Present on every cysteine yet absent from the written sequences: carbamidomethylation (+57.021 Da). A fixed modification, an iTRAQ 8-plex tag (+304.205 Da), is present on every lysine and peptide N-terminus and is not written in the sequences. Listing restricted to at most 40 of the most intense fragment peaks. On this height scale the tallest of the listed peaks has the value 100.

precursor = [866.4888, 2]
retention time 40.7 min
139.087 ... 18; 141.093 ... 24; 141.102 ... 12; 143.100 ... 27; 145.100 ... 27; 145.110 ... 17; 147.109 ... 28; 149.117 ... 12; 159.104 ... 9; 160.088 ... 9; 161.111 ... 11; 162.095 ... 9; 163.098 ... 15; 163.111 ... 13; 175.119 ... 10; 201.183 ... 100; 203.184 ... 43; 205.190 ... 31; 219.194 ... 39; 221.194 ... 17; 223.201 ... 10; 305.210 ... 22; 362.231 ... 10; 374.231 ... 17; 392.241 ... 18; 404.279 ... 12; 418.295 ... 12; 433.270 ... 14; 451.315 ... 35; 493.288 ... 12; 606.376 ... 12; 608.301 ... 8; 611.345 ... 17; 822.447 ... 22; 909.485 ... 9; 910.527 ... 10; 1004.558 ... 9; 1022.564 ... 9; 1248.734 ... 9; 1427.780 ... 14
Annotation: 451.315 -> y1 | 611.345 -> y2 | 910.527 -> y5 | 392.241 -> b1 | 493.288 -> b2 | 606.376 -> b3 | 822.447 -> b5 | 909.485 -> b6 | 1022.564 -> b7 | 1004.558 -> b7-H2O | 305.210 -> cleaved tag
Call: STLTDSLVCK - very high
PTMs: only the fixed ones
Formula: C60[13C]14H130N18[15N]2O24S
Theoretical neutral mass: 1730.9698 Da
Mass error: -3.9 ppm
Intensity explained: 23%
Cleavages seen: 8 of 9
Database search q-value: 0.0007
Protein: Elongation factor 2 (EEF2, P13639)
Taxon: Homo sapiens
Neutral mass: 1730.963 Da

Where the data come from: The sample was obtained from Homo sapiens. Recorded for this sample: material: uterosacral ligament connective tissue. The protease here was trypsin. The instrument in this experiment was Q Exactive.